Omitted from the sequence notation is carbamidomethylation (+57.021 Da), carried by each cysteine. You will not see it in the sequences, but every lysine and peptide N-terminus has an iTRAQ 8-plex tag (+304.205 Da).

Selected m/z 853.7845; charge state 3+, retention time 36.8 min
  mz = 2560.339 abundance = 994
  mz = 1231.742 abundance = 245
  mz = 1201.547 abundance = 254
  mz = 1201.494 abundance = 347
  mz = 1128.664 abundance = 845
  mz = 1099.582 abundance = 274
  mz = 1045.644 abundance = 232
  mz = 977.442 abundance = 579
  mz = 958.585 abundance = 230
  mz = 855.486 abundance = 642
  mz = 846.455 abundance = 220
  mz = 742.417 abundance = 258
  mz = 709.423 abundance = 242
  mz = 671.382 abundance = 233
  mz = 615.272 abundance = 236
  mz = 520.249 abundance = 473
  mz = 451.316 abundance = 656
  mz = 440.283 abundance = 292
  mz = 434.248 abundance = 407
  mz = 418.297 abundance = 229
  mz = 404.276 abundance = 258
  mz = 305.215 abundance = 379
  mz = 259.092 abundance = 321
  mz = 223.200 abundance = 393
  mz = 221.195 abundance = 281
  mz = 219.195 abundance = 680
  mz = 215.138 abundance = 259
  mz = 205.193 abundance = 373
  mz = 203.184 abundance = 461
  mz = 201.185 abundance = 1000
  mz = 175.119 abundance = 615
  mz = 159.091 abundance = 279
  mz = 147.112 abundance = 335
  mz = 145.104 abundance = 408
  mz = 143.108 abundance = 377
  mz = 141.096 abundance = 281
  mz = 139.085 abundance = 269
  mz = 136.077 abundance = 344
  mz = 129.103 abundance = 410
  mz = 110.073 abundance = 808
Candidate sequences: {"RLESIAATLVSHGADVDMVDR": "highly likely, 90%"}
Modified residues: only the fixed ones
Elemental formula: C101[13C]7H183N32[15N]O36S
Matched intensity: 25%
Cleavages seen: 5 of 20
Protein match: Ankyrin repeat and FYVE domain containing 1 (ANKFY1, A0ABI7XGR6)
Residues: 287-307
Peak labels: b8-H2O+ = 1128.664, immonium H = 110.073, y1+ = 175.119, y9+ = 977.442, y4+ = 520.249, tag ion = 305.215, y11+ = 1201.547, b7+ = 1045.644

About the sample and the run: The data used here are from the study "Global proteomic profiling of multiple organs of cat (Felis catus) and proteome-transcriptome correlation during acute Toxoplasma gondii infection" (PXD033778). This sample is of Felis catus origin. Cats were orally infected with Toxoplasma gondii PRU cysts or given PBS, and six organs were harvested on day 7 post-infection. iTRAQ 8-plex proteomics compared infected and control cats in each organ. Experimental condition: time: 7 days post-infection. The proteins underwent trypsin digestion. Note that the instrument was TripleTOF 5600.